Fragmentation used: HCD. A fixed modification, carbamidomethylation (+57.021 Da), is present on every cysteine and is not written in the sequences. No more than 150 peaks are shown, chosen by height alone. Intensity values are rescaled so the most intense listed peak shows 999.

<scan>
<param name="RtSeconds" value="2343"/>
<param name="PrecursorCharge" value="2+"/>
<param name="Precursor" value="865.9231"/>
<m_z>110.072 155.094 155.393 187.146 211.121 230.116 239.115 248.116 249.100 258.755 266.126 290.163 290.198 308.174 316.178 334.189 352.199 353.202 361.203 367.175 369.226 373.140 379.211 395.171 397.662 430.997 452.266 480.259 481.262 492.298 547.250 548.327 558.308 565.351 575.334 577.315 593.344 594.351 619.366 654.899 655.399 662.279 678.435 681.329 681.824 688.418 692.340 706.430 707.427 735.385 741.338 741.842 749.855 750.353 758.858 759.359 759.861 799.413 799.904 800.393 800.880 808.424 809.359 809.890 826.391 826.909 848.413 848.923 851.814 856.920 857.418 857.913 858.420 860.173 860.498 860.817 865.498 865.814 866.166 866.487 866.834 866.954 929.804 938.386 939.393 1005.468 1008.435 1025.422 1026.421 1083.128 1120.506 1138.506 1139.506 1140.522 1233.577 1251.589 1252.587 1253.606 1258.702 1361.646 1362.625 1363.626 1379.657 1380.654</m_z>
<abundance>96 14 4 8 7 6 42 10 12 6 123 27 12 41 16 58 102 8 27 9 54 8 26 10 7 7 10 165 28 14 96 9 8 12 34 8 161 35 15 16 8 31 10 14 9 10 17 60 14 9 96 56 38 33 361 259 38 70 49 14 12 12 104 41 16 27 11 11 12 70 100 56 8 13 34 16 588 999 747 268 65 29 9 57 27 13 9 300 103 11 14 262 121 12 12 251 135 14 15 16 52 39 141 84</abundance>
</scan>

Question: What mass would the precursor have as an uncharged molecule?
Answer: Computed: 1729.832 Da. Method: (m/z − 1.00728) × 2.

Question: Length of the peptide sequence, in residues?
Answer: Length: 14 residues.

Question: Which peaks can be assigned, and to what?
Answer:
ion	m/z
immonium H	110.072
a2	187.146
int(TH-28)	211.121
int(TH)	239.115
int(HQ)	266.126
b3-18	334.189
b3	352.199
b3+i	353.202
int(THQ)	367.175
y3-18	373.140
int(HQL)	379.211
a4	452.266
b4	480.259
b4+i	481.262
int(HQLL)	492.298
y4	547.250
a5	565.351
b5-18	575.334
b5	593.344
b5+i	594.351
y5	662.279
a6	678.435
y11-18^2	681.329
b6-18	688.418
b6	706.430
b6+i	707.427
y12-18^2	749.855
y12-18^2+i	750.353
y12^2	758.858
y12^2+i	759.359
y12^2+2i	759.861
b13^2	799.413
precursor-18^2	856.920
precursor-17^2	857.418
precursor-17^2+i	857.913
precursor-17^2+2i	858.420
y7	938.386
y7+i	939.393
y8	1025.422
y8+i	1026.421
y9-18	1120.506
y9	1138.506
y9+i	1139.506
y10-18	1233.577
y10	1251.589
y10+i	1252.587
y11-18	1361.646
y11-17	1362.625
y11-17+i	1363.626
y11	1379.657
y11+i	1380.654

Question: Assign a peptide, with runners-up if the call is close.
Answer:
1. LTHQLLSEFDRQED 99%

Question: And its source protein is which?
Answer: Protein N-terminal asparagine amidohydrolase (NTAN1, Q96AB6), residues 139 to 152.